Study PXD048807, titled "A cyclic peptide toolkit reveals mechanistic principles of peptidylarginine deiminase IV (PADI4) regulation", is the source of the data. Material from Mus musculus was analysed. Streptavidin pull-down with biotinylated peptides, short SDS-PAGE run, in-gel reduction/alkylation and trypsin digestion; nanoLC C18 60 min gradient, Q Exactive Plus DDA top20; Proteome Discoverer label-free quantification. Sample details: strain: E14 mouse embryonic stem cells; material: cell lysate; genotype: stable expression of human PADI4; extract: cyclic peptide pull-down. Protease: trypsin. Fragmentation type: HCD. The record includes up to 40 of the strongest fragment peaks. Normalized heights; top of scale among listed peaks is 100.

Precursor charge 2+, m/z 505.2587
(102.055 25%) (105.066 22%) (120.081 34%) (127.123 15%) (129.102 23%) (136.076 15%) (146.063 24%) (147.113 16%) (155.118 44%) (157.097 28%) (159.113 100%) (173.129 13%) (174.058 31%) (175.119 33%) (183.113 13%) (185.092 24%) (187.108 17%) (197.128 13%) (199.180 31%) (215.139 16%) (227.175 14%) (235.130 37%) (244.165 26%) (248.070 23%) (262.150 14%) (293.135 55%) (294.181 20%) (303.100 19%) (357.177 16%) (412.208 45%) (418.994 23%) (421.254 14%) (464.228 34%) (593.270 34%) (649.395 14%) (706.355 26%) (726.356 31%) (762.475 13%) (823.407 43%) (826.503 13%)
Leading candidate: SVPSW[Dioxidation]FVR
Certainty: 85%
Also possible: something unlisted - 15%
PTMs: dioxidation on W5 | Theoretical neutral mass: 1008.5029 Da | Matched intensity: 30% | Bond coverage: 4 of 7 | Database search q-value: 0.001 | From protein: Isoleucine--tRNA ligase, cytoplasmic (Iars1, Q8BU30) | Protein positions: 411-418 | Protein's organism: Mus musculus | Observed mass: 1008.503 Da | Order not shown by the fragments: S1-V2, S4-W5, F6-V7
Fragment matches: y1+ +R at 175.12 | y3+ +FV at 421.25 | y5+ +SW[Dioxidation] at 726.36 | y6+ +P at 823.41 | y6++ at 412.21 | b2+ +SV at 187.11 | a2+ at 159.11 | imm(F) at 120.08